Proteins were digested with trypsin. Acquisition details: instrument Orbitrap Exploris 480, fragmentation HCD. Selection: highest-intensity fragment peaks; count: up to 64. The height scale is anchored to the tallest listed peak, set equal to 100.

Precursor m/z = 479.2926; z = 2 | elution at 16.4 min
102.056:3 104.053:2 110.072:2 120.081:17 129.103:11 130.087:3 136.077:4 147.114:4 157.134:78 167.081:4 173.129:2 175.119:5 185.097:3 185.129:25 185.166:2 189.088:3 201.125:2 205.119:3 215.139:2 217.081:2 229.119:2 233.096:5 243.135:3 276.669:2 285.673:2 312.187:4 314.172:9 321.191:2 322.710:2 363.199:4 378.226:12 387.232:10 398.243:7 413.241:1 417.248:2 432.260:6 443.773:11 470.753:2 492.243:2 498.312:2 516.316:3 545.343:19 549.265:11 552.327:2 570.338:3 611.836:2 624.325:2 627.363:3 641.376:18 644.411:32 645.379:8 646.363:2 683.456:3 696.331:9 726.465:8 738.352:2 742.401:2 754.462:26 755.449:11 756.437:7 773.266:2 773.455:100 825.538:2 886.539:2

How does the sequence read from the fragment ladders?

Precursor m/z = 479.2926, charge = 2+, neutral mass = 956.571 Da.

Stepping through the y ions from the C-terminus, beginning from water plus a proton (19.018):
y1 147.114: +128.096 = K
y3 432.260: +285.146 = a gap that may be E + R, or V + W (this step gives no order)
y4 545.343: +113.083 = L/I
y5 644.411: +99.068 = V
y6 773.455: +129.044 = E
y7 886.539: +113.084 = L/I
Gap between the last y ion and the whole peptide (MH+): 71.04 = A

Reading the b ions from the N-terminus, with a proton (1.007) as the start:
b2 185.129: +184.122 = a gap that may be A + L/I (this step gives no order)
b3 314.172: +129.043 = E
b4 413.241: +99.069 = V

Combined: ALEVL[285.146]K. These steps give only the mass of each gap. Leu and Ile weigh the same, so both are written L.

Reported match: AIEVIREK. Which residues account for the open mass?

285.146 Da is RE, whose residues add up to 285.144.
Its calculated mass is 956.565 Da, and the precursor gives 956.571.

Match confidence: confident
Assignments: 147.114 -> y1; 432.260 -> y3; 545.343 -> y4; 644.411 -> y5; 322.710 -> y5 2+; 773.455 -> y6; 387.232 -> y6 2+; 886.539 -> y7; 443.773 -> y7 2+; 185.129 -> b2; 314.172 -> b3; 413.241 -> b4; 129.103 -> y1-H2O; 130.087 -> y1-NH3; 755.449 -> y6-H2O; 378.226 -> y6-H2O 2+; 157.134 -> a2; 201.125 -> int. EV-CO; 215.139 -> int. IE-CO; 229.119 -> int. EV; 243.135 -> int. IE; 102.056 -> imm E